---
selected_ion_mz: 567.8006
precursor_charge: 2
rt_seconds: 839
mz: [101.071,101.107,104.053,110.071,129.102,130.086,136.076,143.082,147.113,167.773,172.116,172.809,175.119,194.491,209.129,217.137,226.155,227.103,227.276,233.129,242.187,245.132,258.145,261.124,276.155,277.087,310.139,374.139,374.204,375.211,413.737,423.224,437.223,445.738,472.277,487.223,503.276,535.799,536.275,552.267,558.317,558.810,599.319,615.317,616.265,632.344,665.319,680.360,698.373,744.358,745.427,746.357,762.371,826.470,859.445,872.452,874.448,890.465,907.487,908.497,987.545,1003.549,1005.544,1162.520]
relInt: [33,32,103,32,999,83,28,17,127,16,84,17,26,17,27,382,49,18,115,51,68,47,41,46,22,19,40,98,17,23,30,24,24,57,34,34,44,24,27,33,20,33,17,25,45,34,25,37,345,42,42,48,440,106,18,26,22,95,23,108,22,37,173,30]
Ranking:
- MLKPEM[+15.9949]IEK - high, 99%
Chemical formula: C49H87N11O15S2 | Matched intensity: 71% | Backbone bonds with an ion: 8 of 8 | Order not fixed by the main ion series: none
Marked peaks:
mz,ion
101.11,imm K
104.05,imm M
129.10,y1-H2O
130.09,y1-NH3
147.11,y1
217.14,a2
245.13,b2
258.15,y2-H2O
276.16,y2
374.14,int PEM[+15.9949]
413.74,y7-CH4SO++
437.22,y7-NH3++
445.74,y7++
472.28,y4-CH4SO
487.22,int PEM[+15.9949]I
535.80,parent-CH4SO++
536.28,y4
599.32,b5
616.27,int PEM[+15.9949]IE
665.32,y5
698.37,y6-CH4SO
744.36,y6-H2O
746.36,b6
762.37,y6
826.47,y7-CH4SO
859.45,b7
872.45,y7-H2O
890.47,y7
1003.55,y8

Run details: The proteins were cleaved with trypsin. These are HCD spectra.